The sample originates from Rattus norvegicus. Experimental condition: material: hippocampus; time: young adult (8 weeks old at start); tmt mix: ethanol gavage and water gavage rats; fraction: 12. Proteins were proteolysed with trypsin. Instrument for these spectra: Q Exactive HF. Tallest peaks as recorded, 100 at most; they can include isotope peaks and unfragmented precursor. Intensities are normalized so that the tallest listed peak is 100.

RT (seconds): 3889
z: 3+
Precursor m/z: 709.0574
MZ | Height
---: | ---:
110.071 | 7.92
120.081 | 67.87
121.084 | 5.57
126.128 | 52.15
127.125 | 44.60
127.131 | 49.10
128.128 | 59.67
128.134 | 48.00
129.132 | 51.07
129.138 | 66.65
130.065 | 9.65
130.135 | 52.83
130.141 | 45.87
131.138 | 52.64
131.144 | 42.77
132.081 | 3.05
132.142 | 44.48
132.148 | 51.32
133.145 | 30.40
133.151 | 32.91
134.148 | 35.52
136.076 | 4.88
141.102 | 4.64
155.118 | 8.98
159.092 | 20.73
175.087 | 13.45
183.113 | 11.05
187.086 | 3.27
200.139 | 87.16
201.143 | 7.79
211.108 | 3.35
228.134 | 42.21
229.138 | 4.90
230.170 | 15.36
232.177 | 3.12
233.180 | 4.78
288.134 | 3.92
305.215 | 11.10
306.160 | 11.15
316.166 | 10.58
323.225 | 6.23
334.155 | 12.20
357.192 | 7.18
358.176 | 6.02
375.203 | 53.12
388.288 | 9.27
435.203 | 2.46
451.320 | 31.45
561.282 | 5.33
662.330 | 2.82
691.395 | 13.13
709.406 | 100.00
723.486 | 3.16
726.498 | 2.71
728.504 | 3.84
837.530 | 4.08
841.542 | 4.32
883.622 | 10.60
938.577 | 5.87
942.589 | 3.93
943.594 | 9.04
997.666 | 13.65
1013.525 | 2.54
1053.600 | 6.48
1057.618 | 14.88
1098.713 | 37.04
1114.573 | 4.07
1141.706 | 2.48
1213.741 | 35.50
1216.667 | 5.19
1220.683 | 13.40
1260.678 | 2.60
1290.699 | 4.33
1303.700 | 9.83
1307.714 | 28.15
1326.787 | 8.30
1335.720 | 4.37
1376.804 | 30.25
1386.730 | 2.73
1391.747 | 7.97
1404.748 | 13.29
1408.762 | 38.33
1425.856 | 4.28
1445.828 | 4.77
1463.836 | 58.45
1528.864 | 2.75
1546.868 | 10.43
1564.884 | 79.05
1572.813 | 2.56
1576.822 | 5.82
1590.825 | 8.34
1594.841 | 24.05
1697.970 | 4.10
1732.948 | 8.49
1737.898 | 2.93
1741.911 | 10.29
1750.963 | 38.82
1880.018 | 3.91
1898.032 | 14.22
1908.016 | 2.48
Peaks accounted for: [(200.139, "a2"), (1564.884, "y8"), (120.081, "Imm-F"), (129.138, "reporter"), (128.128, "reporter"), (1463.836, "y7"), (375.203, "b3"), (130.135, "reporter"), (131.138, "reporter"), (126.128, "reporter"), (132.148, "reporter"), (129.132, "reporter"), (127.131, "reporter"), (128.134, "reporter"), (130.141, "reporter"), (127.125, "reporter"), (132.142, "reporter"), (131.144, "reporter"), (228.134, "b2"), (1750.963, "y9"), (1098.713, "y4"), (134.148, "reporter"), (1213.741, "y5"), (133.151, "reporter"), (451.320, "y1"), (133.145, "reporter"), (1376.804, "y6"), (159.092, "Imm-W"), (1898.032, "y10"), (997.666, "y3"), (334.155, "FW internal"), (306.160, "FW-CO internal"), (305.215, "cleaved tag"), (883.622, "y2"), (1546.868, "y8-H2O"), (1732.948, "y9-H2O"), (201.143, "a2 13C"), (357.192, "b3-H2O"), (358.176, "b3-NH3"), (121.084, "Imm-F 13C"), (561.282, "b4"), (229.138, "b2 13C"), (136.076, "Imm-Y"), (1445.828, "y7-H2O"), (288.134, "WT internal"), (1880.018, "y10-H2O"), (211.108, "b2-NH3"), (662.330, "b5"), (435.203, "FWT internal")]
Best match: NLFWTSYDTNK(+304.21)K(+304.21) - 99%
Modified residues: a TMTpro tag on K11 and a TMTpro tag on K12
Calculated monoisotopic mass: 2124.1501 Da
Error: +0.1 ppm
Backbone bonds with an ion: 10 of 11
Source protein: Prolow-density lipoprotein receptor-related protein 1 (Lrp1, G3V928)
Residues: 1672-1683
Taxon: Rattus norvegicus
Observed mass: 2124.150 Da